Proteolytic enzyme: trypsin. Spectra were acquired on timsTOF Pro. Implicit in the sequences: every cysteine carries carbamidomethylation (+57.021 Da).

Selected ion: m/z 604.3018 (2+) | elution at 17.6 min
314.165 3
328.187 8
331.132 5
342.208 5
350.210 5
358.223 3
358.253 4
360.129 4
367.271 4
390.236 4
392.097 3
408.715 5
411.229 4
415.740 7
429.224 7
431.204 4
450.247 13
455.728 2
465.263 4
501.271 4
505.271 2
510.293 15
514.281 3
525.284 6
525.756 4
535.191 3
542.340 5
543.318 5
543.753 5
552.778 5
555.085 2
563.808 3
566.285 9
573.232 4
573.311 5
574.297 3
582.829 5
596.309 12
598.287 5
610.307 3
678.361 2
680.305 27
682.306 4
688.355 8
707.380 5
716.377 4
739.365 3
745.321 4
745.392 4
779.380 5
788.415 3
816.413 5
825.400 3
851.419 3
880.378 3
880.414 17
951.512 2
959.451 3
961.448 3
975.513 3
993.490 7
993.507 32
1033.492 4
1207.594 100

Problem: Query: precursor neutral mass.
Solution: Result 1206.589 Da; calc: (m/z − 1.00728) × 2.

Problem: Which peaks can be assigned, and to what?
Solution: 450.247 [y3], 680.305 [y5], 779.380 [y6], 880.414 [y7], 993.507 [y8], 328.187 [b3], 411.229 [b4-H2O], 510.293 [b5-H2O], 1207.594 [prec]

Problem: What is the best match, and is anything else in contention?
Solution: DVITVDDM(+15.99)RK
How sure: 0.99

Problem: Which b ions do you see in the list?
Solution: b3.

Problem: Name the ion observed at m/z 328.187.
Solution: m/z 328.187 represents b3, namely the first 3 residues (DVI), charge 1+.

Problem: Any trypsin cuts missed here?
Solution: Missed cleavages: 1; C-terminal to R9.

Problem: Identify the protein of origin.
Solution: Adenosylhomocysteinase (ahcY, Q9ABH0), residues 313 to 322.